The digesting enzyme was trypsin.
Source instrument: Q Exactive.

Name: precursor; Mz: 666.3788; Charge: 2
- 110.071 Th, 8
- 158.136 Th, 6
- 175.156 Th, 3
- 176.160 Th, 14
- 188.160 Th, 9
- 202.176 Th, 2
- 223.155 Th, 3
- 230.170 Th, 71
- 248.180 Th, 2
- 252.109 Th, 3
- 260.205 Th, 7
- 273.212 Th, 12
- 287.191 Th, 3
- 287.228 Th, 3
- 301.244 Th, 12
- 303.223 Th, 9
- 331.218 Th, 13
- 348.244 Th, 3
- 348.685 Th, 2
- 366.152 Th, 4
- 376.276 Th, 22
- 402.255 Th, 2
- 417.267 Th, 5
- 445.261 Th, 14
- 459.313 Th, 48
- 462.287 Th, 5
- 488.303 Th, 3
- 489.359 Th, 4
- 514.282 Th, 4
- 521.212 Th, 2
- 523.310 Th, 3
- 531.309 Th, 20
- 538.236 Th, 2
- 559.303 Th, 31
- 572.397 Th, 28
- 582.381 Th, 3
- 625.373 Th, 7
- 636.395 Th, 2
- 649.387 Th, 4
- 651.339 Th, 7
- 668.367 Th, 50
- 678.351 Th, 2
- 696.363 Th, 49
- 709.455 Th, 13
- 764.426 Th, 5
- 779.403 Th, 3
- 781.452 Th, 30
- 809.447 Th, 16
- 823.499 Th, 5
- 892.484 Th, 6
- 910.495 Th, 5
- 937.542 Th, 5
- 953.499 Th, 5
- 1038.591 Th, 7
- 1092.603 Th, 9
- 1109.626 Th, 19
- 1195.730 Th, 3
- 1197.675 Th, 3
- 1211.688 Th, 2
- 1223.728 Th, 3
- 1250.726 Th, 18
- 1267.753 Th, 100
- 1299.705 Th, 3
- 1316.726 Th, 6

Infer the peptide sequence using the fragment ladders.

Taking the precursor at m/z 666.3788 with its charge of 2+, we get a neutral mass of 1330.743 Da.

y ladder, starting at 19.018 for water plus a proton, read from the C-terminus:
y1 376.276: +357.258 = K(+229.16)
y2 523.310: +147.034 = M(+15.99)
y3 636.395: +113.085 = L/I
Delta mass, final y ion to intact peptide (MH+): 695.36 = a stretch that the mass alone does not identify

b ladder as read from the N-terminus, with a proton (1.007) as the base:
b1 331.218: +330.211 = T with the terminal +229.16
b2 445.261: +114.043 = N
b3 559.303: +114.042 = N
b4 696.363: +137.060 = H
b5 809.447: +113.084 = L/I
From the final b ion to the whole peptide (MH+ minus water): 504.29 = a gap (could be K(+229.16) + M(+15.99), in either order)

(tmt)-TNNHIM(ox)K(tmt) matches; calculated mass 1330.743 Da. The ladders do not distinguish L from I.

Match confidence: probable, 95%
Labelled peaks: 110.07 [immonium H]; 230.17 [tag ion]; 303.22 [a1]; 331.22 [b1]; 348.69 [b4(2+)]; 366.15 [int NNH]; 376.28 [y1]; 417.27 [a2]; 445.26 [b2]; 459.31 [y2-CH4SO]; 523.31 [y2]; 531.31 [a3]; 559.30 [b3]; 572.40 [y3-CH4SO]; 636.40 [y3]; 668.37 [a4]; 678.35 [b4-H2O]; 696.36 [b4]; 709.46 [y4-CH4SO]; 781.45 [a5]; 809.45 [b5]; 823.50 [y5-CH4SO]; 892.48 [b6-CH4SO]; 937.54 [y6-CH4SO]